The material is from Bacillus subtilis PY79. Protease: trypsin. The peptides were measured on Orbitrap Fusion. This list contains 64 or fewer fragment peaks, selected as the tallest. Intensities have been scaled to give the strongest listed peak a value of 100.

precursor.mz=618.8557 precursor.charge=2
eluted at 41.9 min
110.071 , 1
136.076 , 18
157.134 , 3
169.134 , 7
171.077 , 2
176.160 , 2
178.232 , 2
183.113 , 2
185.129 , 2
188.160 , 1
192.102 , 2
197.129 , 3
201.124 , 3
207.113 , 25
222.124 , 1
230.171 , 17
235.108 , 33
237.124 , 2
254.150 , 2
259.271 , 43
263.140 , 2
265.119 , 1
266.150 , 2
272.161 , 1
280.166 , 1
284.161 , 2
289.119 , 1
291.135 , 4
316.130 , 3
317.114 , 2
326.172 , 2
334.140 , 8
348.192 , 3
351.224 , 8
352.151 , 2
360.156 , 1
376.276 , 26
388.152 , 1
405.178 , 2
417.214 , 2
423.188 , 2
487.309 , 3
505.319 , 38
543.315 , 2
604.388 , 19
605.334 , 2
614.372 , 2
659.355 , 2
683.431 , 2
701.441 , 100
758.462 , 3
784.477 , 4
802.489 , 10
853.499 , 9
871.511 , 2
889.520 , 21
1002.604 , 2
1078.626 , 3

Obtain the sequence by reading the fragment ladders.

The precursor sits at m/z 618.8557 with charge 2+, so the neutral mass is 1235.697 Da.

y ions, from the C-terminus, starting at water plus a proton (19.018):
y1 376.276: +357.258 = K(+229.16)
y2 505.319: +129.043 = E
y3 604.388: +99.069 = V
y4 701.441: +97.053 = P
y5 802.489: +101.048 = T
y6 889.520: +87.031 = S
y7 1002.604: +113.084 = L/I
Remainder from the last y ion to MH+: 234.10 = a gap that may be A + Y, or F + S, or H + P (this step gives no order)

b series, read from the N-terminus, beginning at a proton (1.007):
b2 235.108: +234.101 = a gap that may be A + Y, or F + S, or H + P (this step gives no order)
b3 348.192: +113.084 = L/I

So far the sequence reads (234.101 Da)LSTPVEK[+229.1629], with masses in place of the unread parts. Read L as L or I.

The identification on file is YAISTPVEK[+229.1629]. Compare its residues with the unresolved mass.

YA accounts for the 234.101 gap (calc. 234.100).
The peptide's calculated mass is 1235.696 Da.

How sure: 99%
Identified fragments:
- y(4)+, 701.441
- y(2)+, 505.319
- b(2)+, 235.108
- y(1)+, 376.276
- a(2)+, 207.113
- y(6)+, 889.520
- y(3)+, 604.388
- imm(Y), 136.076
- tag ion, 230.171
- y(5)+, 802.489
- y(4)++, 351.224
- internal PV-CO, 169.134
- y(5)-H2O+, 784.477
- internal PV, 197.129
- y(2)-H2O+, 487.309
- b(3)+, 348.192
- internal AI-CO, 157.134
- internal IS, 201.124
- b(4)-H2O+, 417.214
- y(7)+, 1002.604
- internal AI, 185.129
- internal AIS-H2O, 254.150
- y(4)-H2O+, 683.431
- internal PVE, 326.172
- y(6)-H2O+, 871.511
- internal IS-H2O, 183.113
- internal AIS, 272.161